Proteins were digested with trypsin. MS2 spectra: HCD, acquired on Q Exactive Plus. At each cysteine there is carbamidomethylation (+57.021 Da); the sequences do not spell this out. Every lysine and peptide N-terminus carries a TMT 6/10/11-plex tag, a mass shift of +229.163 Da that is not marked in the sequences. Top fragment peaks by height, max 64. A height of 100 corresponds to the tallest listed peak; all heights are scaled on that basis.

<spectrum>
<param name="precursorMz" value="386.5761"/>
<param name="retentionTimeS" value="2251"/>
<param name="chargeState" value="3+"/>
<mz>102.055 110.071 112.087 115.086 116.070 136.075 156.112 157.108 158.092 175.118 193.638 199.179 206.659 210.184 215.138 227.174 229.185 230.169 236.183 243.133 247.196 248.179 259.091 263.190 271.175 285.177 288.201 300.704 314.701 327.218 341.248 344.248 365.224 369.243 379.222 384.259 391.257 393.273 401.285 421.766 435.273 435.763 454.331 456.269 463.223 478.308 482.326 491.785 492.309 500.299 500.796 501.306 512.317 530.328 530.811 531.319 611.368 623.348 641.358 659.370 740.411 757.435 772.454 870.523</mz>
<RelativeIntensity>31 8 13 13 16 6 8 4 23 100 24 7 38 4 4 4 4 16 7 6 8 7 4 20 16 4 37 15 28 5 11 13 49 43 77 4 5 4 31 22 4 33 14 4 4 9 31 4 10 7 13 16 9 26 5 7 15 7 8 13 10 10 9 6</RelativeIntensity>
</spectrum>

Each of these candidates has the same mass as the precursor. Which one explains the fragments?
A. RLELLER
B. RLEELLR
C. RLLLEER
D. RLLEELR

B

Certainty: very high
Marked peaks: 175.118 y1+, 288.201 y2+, 401.285 y3+, 530.328 y4+, 659.370 y5+, 772.454 y6+, 193.638 b1++, 314.701 b3++, 757.435 b4+, 379.222 b4++, 870.523 b5+, 435.763 b5++, 492.309 b6++, 157.108 y1-H2O+, 158.092 y1-NH3+, 271.175 y2-NH3+, 384.259 y3-NH3+, 512.317 y4-H2O+, 641.358 y5-H2O+, 482.326 b2-NH3+, 611.368 b3-NH3+, 740.411 b4-NH3+, 199.179 int(LL-CO), 215.138 int(LE-CO), 227.174 int(LL), 243.133 int(LE), 259.091 int(EE), 102.055 imm E, 112.087 imm R-NH3, 230.169 tag ion